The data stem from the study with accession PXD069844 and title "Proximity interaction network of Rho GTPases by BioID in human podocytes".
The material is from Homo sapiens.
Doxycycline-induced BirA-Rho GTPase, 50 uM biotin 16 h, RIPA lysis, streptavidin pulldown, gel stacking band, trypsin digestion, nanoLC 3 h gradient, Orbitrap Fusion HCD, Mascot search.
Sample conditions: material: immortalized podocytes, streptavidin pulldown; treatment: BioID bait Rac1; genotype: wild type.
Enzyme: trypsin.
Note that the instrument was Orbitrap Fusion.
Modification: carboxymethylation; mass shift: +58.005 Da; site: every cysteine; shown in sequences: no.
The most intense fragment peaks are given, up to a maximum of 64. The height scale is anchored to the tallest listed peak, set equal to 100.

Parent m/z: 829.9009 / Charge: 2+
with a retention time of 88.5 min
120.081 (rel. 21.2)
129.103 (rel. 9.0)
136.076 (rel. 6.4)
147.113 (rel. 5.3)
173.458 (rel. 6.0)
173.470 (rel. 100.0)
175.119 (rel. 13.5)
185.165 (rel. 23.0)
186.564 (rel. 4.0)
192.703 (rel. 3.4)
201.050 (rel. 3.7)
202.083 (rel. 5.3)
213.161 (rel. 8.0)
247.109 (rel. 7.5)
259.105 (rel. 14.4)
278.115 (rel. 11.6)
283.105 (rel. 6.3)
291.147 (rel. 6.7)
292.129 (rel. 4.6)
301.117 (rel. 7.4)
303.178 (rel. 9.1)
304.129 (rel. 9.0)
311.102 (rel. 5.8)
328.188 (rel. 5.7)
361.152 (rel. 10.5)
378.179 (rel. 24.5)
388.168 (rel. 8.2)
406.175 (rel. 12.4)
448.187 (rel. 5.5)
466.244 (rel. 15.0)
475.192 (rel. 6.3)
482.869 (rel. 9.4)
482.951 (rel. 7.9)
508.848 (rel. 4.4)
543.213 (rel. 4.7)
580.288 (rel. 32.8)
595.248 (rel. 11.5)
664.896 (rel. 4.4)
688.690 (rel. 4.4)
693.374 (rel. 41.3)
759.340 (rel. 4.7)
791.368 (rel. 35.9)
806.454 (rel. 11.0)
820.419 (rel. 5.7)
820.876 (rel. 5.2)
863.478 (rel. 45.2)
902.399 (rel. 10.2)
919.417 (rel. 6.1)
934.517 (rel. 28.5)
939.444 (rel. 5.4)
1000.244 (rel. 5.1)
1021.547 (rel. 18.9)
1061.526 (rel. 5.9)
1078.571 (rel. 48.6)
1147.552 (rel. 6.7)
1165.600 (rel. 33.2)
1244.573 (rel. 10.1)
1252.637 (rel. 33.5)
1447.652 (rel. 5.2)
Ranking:
  LVDSPDIQPVGTCEK (90%)
Formula: C70H115N17O27S
Calculated mass: 1657.7869 Da
Precursor error: +0.2 ppm
Bonds covered: 8 of 14
Fragment annotation:
791.368 y7
185.165 a2
595.248 y5
902.399 y8-NH3
1244.573 y11
129.103 y1-H2O
213.161 b2
1147.552 y10
919.417 y8
328.188 b3
147.113 y1